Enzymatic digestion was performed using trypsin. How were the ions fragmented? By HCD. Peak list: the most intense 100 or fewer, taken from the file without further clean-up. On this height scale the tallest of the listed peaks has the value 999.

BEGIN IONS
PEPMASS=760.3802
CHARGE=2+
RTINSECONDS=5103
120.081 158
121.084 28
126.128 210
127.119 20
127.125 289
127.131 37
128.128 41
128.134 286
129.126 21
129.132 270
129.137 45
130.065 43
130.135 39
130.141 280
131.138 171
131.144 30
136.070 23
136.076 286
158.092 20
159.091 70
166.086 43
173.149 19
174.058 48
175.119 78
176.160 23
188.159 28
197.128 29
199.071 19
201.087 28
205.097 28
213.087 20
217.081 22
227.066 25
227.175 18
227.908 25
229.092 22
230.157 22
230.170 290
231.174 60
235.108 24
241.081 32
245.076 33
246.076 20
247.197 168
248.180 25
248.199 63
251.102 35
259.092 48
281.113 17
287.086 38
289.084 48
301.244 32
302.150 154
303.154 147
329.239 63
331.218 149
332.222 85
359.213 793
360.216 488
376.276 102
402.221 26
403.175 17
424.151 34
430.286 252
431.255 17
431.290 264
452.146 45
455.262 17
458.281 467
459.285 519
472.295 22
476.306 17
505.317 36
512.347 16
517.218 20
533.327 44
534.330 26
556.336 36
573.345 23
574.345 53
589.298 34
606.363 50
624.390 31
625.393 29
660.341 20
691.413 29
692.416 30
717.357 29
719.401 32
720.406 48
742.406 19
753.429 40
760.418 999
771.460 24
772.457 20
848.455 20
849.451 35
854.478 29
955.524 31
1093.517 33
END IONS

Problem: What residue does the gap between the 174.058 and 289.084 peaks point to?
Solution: A gap of 115.026 fits aspartate (D), residue mass 115.027.

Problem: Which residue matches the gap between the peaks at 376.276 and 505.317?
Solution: With a residue mass of 129.043, glutamate (E) matches the gap of 129.041.

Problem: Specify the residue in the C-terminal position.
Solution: Lysine, K.

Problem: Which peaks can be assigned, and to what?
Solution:
- 120.081: imm. F
- 121.084: imm. F 13C
- 126.128: tag reporter
- 127.119: tag reporter
- 127.125: tag reporter
- 127.131: tag reporter
- 128.128: tag reporter
- 128.134: tag reporter
- 129.126: tag reporter
- 129.132: tag reporter
- 129.137: tag reporter
- 130.135: tag reporter
- 130.141: tag reporter
- 131.138: tag reporter
- 131.144: tag reporter
- 136.076: imm. Y
- 174.058: b1
- 230.170: whole tag
- 231.174: whole tag 13C
- 289.084: b2
- 376.276: y1
- 424.151: a3
- 452.146: b3
- 505.317: y2
- 606.363: y3
- 753.429: y4
- 854.478: y5
- 955.524: y6

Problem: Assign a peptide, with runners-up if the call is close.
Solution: [Acetyl]-MDYLTTFTEK[TMT6plex] (confident)

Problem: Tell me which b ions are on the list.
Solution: b1, b2 and b3.